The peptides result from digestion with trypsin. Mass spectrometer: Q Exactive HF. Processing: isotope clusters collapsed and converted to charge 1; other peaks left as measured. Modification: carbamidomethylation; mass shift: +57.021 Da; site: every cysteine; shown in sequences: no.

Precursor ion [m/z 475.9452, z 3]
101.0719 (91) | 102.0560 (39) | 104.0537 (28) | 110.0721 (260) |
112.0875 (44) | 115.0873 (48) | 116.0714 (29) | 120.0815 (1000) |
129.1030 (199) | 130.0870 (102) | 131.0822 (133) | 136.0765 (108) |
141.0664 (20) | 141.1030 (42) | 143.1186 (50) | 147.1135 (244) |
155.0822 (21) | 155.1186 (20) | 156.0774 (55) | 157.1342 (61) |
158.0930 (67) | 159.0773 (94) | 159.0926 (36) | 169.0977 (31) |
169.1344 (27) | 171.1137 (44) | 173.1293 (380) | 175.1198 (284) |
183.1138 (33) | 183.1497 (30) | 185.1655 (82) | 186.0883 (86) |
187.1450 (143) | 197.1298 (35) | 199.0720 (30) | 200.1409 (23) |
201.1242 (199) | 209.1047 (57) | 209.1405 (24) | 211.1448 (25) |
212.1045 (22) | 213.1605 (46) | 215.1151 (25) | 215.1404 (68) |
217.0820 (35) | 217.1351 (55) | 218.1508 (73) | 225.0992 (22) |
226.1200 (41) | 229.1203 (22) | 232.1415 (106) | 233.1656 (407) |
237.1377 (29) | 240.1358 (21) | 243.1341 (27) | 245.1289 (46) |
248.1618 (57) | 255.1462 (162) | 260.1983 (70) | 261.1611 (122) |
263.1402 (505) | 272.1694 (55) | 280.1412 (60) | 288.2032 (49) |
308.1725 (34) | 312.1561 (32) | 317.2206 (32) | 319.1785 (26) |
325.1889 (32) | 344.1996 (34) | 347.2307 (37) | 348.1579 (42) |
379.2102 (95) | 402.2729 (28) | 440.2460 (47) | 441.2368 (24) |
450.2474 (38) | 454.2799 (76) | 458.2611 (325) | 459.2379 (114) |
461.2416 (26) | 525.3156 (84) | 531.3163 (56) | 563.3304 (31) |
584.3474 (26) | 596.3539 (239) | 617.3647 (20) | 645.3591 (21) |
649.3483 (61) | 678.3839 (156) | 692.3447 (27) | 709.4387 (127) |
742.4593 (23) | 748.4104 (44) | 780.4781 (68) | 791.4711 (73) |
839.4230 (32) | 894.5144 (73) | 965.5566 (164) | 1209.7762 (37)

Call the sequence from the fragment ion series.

Given a precursor m/z of 475.9452 and a charge of 3+, the neutral mass equals 1424.814 Da.

The y ions, taken from the C-terminus, build up from water plus a proton (19.018):
y1 147.1135: +128.0957 = K
y2 218.1508: +71.0373 = A
y3 317.2206: +99.0698 = V
y4 454.2799: +137.0593 = H
y5 525.3156: +71.0357 = A
y6 596.3539: +71.0383 = A
y7 709.4387: +113.0848 = L/I
y8 780.4781: +71.0394 = A
y9 894.5144: +114.0363 = N
y10 965.5566: +71.0422 = A
End of the y ladder to MH+: 460.26 = residues not identified by this step

Combined: (460.26 Da)ANALAAHVAK. These steps give only the mass of each gap. Read L as L or I.

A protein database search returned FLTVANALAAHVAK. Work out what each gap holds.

The gap of 460.26 is FLTV, calculated 460.269.
Calculated mass 1424.814 Da; observed 1424.814 Da.

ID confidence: very high, 99%
Fragment ions: y1 +K = 147.1135; y2 +A = 218.1508; y3 +V = 317.2206; y4 +H = 454.2799; y5 +A = 525.3156; y6 +A = 596.3539; y7 +L = 709.4387; y8 +A = 780.4781; y9 +N = 894.5144; y10 +A = 965.5566; b2 +FL = 261.1611; y1-H2O = 129.1030; y1-NH3 = 130.0870; y2-H2O = 200.1409; y2-NH3 = 201.1242; b3-H2O = 344.1996; a2 = 233.1656; int AAH = 280.1412; int AHV = 308.1725; int AAHV = 379.2102; H immonium = 110.0721; F immonium = 120.0815